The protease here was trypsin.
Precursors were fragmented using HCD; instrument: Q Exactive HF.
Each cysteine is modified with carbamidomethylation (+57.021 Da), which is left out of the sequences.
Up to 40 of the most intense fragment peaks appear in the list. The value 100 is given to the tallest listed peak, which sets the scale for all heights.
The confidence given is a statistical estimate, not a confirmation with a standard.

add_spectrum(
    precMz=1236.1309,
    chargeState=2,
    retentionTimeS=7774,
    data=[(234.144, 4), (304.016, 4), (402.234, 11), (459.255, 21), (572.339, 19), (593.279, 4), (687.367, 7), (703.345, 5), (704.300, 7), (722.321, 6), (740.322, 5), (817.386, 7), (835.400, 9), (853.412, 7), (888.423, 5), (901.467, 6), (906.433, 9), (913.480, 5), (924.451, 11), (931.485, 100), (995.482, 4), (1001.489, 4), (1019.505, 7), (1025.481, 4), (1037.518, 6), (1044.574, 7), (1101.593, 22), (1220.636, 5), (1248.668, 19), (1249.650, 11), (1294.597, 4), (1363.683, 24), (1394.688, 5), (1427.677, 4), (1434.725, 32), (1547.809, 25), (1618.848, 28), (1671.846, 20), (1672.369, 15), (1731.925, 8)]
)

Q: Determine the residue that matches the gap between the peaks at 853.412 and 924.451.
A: The residue mass of alanine (A) is 71.037, which matches the gap of 71.039.

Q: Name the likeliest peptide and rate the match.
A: GFFGTTEIALADFGIPFDLGPASK
Assignment confidence: 99%

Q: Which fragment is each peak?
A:
  234.144 y2
  402.234 y4
  459.255 y5
  572.339 y6
  593.279 b6-H2O
  687.367 y7
  722.321 b7-H2O
  740.322 b7
  835.400 b8-H2O
  853.412 b8
  906.433 b9-H2O
  913.480 y9-H2O
  924.451 b9
  931.485 y9
  1037.518 b10
  1044.574 y10
  1101.593 y11
  1248.668 y12
  1363.683 y13
  1427.677 b14
  1434.725 y14
  1547.809 y15
  1618.848 y16
  1731.925 y17

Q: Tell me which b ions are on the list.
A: b7, b8, b9, b10 and b14.

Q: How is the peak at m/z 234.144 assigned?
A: Peak m/z 234.144 -> y2: the last 2 residues (SK), charge 1+.